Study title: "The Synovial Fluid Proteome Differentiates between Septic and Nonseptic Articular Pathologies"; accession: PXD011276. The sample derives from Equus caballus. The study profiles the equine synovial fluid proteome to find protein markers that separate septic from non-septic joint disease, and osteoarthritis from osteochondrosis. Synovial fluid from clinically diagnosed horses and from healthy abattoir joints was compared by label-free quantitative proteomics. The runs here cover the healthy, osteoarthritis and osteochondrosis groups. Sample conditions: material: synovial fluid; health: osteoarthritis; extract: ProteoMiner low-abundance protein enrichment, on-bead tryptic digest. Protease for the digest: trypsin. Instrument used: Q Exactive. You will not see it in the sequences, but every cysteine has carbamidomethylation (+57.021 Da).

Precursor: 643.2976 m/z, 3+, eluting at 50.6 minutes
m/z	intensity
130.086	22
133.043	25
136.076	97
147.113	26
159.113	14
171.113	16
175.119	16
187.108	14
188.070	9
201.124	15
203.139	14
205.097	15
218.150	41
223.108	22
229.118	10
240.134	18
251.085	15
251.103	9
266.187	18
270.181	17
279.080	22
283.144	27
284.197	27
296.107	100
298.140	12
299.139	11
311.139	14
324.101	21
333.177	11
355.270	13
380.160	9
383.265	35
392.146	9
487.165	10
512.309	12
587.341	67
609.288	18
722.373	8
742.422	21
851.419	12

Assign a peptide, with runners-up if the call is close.
CYYFSVEKEIFEDAK 99%

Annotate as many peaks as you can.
{"130.086": "y1-NH3", "133.043": "a1", "136.076": "immonium Y", "147.113": "y1", "159.113": "internal SV-CO", "187.108": "internal SV", "201.124": "y2-NH3", "218.150": "y2", "229.118": "internal VE", "283.144": "internal YF-CO", "296.107": "a2", "311.139": "internal YF", "324.101": "b2", "333.177": "y3", "392.146": "internal FED", "487.165": "b3", "609.288": "y5", "722.373": "y6", "851.419": "y7"}

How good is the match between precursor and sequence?
The theoretical m/z is 643.2976, which gives an error of 0.0 ppm.